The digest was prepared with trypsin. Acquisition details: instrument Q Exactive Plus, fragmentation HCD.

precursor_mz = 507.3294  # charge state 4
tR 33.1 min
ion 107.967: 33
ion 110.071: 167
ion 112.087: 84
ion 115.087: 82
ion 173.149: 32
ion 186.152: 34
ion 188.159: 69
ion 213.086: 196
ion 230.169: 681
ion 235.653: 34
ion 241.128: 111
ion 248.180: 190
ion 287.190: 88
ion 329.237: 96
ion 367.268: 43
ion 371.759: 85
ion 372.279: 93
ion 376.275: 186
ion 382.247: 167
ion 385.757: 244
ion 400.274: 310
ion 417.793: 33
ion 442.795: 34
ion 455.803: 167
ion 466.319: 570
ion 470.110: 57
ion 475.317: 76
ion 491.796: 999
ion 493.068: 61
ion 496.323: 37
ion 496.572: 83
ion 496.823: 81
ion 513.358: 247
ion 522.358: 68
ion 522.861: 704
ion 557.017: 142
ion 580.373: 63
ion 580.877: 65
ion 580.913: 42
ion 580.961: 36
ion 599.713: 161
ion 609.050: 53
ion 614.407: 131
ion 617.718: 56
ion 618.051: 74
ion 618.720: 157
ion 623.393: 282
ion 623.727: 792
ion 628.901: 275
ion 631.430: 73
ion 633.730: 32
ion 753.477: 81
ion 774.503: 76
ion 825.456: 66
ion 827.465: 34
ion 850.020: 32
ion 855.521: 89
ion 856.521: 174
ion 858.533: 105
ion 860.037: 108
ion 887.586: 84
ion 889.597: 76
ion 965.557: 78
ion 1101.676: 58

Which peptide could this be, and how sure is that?
  [TMT6plex]-GIITRPDLPTK[TMT6plex]K[TMT6plex]	very high, 99%

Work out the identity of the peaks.
112.087	immonium R-NH3
213.086	internal PD
230.169	whole tag
287.190	b1+
367.268	y2++
372.279	a2+
376.275	y1+
385.757	b5++
400.274	b2+
417.793	y3++
466.319	y4++
491.796	b7++
513.358	b3+
522.861	y5++
580.373	y6++
580.877	y6++ 13C
614.407	b4+
628.901	y7++
753.477	b5-NH3+
965.557	b7-NH3+